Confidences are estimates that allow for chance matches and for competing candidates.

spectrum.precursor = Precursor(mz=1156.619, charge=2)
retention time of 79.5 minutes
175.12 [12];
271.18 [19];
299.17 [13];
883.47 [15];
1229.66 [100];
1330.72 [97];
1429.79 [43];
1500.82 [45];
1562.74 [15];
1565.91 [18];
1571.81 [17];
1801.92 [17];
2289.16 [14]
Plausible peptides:
1) AAGVVIDDAAVTPQYVQGLTPAR [low, 45%]
2) AAGVVIDDAAVTPQYVQGITPAR [low, 45%]
Neutral mass: 2311.223 Da
Ions assigned (first sequence):
- y1, 175.12
- y11, 1229.66
- y12, 1330.72
- y13, 1429.79
- y14, 1500.82
- y17, 1801.92
- b4, 299.17
- b10, 883.47
- a4, 271.18

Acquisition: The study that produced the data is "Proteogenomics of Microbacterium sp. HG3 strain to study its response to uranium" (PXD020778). Sample origin: Microbacterium sp. Experimental condition: strain: HG3. The digesting enzyme was trypsin. MS used: Q Exactive HF.